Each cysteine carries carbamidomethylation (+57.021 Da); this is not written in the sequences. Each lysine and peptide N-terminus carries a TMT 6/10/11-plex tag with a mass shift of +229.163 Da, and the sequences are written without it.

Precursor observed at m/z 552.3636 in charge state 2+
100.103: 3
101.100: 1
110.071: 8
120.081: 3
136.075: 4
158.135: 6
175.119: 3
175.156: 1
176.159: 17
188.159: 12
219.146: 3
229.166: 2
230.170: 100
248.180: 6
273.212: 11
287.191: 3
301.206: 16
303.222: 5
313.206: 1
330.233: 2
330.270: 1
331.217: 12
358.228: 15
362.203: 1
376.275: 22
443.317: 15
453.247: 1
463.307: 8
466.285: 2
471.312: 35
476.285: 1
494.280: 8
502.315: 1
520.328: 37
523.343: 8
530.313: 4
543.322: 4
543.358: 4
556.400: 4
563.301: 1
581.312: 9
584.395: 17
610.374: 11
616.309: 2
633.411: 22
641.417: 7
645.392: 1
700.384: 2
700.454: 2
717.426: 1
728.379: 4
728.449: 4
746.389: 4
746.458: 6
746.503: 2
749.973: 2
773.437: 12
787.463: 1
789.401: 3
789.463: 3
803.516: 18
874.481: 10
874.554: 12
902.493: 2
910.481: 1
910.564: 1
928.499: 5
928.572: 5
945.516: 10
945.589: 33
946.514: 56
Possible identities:
* AGLIGSK: 0.99
Modifications: only the fixed ones
Molecular formula: C44[13C]8H92N10[15N]2O13
Mass error: +1.0 ppm
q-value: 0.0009
Observed mass: 1102.713 Da
Order not fixed by the main ion series: none
Labelled peaks: 230.170 [tag ion], 520.328 [y3], 471.312 [b3], 633.411 [y4], 376.275 [y1], 803.516 [y6], 584.395 [b4], 301.206 [b1], 358.228 [b2], 443.317 [a3], 273.212 [a1], 463.307 [y2], 641.417 [b5], 728.449 [b6], 556.400 [a4], 543.358 [parent-H2O²⁺], 700.454 [a6], 330.233 [a2], 502.315 [y3-H2O]

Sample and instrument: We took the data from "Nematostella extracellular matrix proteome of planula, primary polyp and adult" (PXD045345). organism=Nematostella vectensis. Recorded for this sample: material: decellularized mesoglea (extracellular matrix). The proteins underwent trypsin digestion. Measurements were performed with Q Exactive as the instrument.